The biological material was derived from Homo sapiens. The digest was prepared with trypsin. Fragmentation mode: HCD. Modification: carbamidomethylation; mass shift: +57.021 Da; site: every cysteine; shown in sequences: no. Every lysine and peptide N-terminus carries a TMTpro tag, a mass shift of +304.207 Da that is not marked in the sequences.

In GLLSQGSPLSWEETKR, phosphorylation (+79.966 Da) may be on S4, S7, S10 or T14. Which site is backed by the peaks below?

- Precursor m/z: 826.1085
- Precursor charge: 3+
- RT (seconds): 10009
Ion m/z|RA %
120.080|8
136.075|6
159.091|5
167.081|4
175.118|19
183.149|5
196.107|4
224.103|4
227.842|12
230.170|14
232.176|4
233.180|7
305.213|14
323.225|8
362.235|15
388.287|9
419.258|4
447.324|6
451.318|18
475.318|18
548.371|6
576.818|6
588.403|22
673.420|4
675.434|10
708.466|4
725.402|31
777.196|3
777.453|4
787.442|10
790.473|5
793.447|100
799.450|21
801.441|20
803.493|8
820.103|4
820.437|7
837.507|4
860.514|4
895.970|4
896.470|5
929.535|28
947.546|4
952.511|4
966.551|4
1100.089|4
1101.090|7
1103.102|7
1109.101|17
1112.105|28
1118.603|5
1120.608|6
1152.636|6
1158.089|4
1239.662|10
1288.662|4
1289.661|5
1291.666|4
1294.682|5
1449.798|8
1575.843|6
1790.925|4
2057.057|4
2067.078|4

When tested against b4 at 675.434, b5 at 803.493 and b6 at 860.514, the placement at S7 holds and the placement at S4 does not. Supporting ion data: y9++ at 725.402, y7 at 1239.662 and y9 at 1449.798. Fit: S7, not S10. The modification must be on S7, not on T14, to fit y9++ at 725.402, y7 at 1239.662 and y9 at 1449.798. It is on S7, making the peptide GLLSQGS(+79.97)PLSWEETKR.

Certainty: confident
Matched peaks: 159.09 (imm(W)) | 175.12 (y1) | 305.21 (cleaved tag) | 362.24 (b1) | 419.26 (y4++) | 447.32 (a2) | 475.32 (b2) | 576.82 (y6++) | 588.40 (b3) | 675.43 (b4) | 708.47 (y3) | 725.40 (y9++) | 793.45 (parent-H3PO4+++) | 803.49 (b5) | 820.10 (parent-H2O+++) | 820.44 (parent-NH3+++) | 837.51 (y4) | 860.51 (b6) | 895.97 (y13-H3PO4++) | 896.47 (y13-H3PO4++ iso1) | 929.54 (b7-H3PO4) | 952.51 (y14-H3PO4++) | 966.55 (y5) | 1152.64 (y6) | 1239.66 (y7) | 1449.80 (y9) | 1575.84 (y11-H3PO4) | 1790.93 (y13-H3PO4)